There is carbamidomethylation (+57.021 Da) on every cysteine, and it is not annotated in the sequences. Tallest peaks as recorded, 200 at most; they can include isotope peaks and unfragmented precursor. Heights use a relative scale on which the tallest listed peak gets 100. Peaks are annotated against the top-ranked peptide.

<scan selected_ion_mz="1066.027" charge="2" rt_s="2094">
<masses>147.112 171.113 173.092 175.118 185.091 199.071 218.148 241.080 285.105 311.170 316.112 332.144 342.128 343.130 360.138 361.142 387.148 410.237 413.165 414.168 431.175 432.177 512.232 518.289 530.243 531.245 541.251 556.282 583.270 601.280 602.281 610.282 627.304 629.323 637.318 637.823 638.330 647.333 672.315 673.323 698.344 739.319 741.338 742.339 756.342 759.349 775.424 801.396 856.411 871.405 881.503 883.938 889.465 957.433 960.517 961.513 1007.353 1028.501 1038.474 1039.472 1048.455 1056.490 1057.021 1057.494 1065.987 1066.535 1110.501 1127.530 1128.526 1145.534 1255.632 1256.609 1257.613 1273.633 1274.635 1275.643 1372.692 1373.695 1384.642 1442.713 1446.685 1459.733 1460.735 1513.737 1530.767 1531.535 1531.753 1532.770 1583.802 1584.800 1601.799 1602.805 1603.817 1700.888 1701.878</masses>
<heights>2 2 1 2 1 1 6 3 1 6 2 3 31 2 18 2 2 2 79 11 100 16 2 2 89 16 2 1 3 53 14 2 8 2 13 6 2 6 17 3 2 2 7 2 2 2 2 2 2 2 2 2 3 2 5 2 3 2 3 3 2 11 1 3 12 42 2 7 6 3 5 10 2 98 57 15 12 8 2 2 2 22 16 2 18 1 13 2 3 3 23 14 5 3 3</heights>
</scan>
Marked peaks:
| m/z | ion |
|---|---|
| 147.11 | y1 |
| 218.15 | y2 |
| 518.29 | y5 |
| 647.33 | y6 |
| 775.42 | y7 |
| 889.47 | y8 |
| 960.52 | y9 |
| 1273.63 | y12 |
| 637.32 | y12++ |
| 1372.69 | y13 |
| 1459.73 | y14 |
| 1530.77 | y15 |
| 1601.80 | y16 |
| 801.40 | y16++ |
| 1700.89 | y17 |
| 360.14 | b3 |
| 431.18 | b4 |
| 530.24 | b5 |
| 601.28 | b6 |
| 672.32 | b7 |
| 759.35 | b8 |
| 629.32 | y6-H2O |
| 1255.63 | y12-H2O |
| 1256.61 | y12-NH3 |
| 1442.71 | y14-NH3 |
| 1513.74 | y15-NH3 |
| 1583.80 | y16-H2O |
| 241.08 | b2-H2O |
| 342.13 | b3-H2O |
| 413.17 | b4-H2O |
| 512.23 | b5-H2O |
| 583.27 | b6-H2O |
| 741.34 | b8-H2O |
| 332.14 | a3 |
| 1057.02 | precursor-H2O++ |
| 171.11 | internal AV |
| 173.09 | internal TA |
| 185.09 | internal PS |
| 627.30 | internal PSEANK |
| 343.13 | b3-H2O isotope |
| 361.14 | b3 isotope |
| 414.17 | b4-H2O isotope |
| 432.18 | b4 isotope |
| 531.25 | b5 isotope |
| 602.28 | b6 isotope |
| 637.82 | y12++ isotope |
| 638.33 | y12++ 2nd isotope |
| 673.32 | b7 isotope |
| 742.34 | b8-H2O isotope |
| 961.51 | y9 isotope |
| 1257.61 | y12-NH3 isotope |
| 1274.64 | y12 isotope |
| 1275.64 | y12 2nd isotope |
| 1373.70 | y13 isotope |
| 1460.74 | y14 isotope |
| 1584.80 | y16-H2O isotope |
| 1602.81 | y16 isotope |
| 1603.82 | y16 2nd isotope |
| 1701.88 | y17 isotope |
Suggested sequence: (ac)-TDTAVAASVPSEANKENSVAK
Confidence: very high, 99%
Alternatives: -
Chemical formula: C88H147N25O36
Calculated mass: 2130.0441 Da
Explained intensity: 85%
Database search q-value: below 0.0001
Organism: Phaeodactylum tricornutum
Observed mass: 2130.039 Da
Order not shown by the fragments: T1-T3, P10-E12, N17-V19

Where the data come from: The sample originates from Phaeodactylum tricornutum. Experimental condition: material: cells. The protease used was trypsin. Acquired on Q Exactive Plus.